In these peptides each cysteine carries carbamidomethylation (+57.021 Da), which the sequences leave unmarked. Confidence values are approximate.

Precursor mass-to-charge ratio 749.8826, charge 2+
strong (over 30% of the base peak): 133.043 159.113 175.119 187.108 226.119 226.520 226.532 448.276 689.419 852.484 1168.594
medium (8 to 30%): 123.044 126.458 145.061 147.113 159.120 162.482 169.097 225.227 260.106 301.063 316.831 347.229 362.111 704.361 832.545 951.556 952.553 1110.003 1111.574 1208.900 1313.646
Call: VSGSGCVYLQTSLK [very strong, 99%]
Modified residues: only the fixed ones
Molecular formula: C64H107N17O22S
Theoretical neutral mass: 1497.7497 Da
Mass error: +0.6 ppm
Explained intensity: 61%
Cleavages seen: 9 of 13
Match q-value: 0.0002
Fragment annotation: {"imm(C(cam))": 133.043, "internal SG": 145.061, "y1": 147.113, "a2": 159.113, "b2-H2O": 169.097, "b2": 187.108, "b3-H2O": 226.119, "internal CV": 260.106, "y3": 347.229, "internal GSGC": 362.111, "y4": 448.276, "y6": 689.419, "y7": 852.484, "y8": 951.556, "y9": 1111.574, "y10": 1168.594}

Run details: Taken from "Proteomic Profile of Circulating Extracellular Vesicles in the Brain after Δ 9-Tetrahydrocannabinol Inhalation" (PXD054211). The biological material was derived from Rattus norvegicus. The study asks whether inhaled delta-9-tetrahydrocannabinol (THC) changes the protein cargo of extracellular vesicles circulating in rat cerebrospinal fluid. Male and female rats received acute (single 1 h session) or chronic (14 days) aerosolized THC or vehicle; CSF from 3 rats of the same sex and treatment was pooled per sample and EVs were analysed by label-free proteomics. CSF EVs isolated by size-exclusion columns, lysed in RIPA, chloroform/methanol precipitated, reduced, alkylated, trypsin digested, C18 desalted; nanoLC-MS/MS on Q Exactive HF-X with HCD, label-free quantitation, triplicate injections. Sample details: strain: Wistar; material: cerebrospinal fluid extracellular vesicles; extract: size-exclusion EV isolation, RIPA lysis, tryptic digest. Enzyme used for proteolysis: trypsin. The mass spectrometer used for acquisition was Q Exactive HF-X.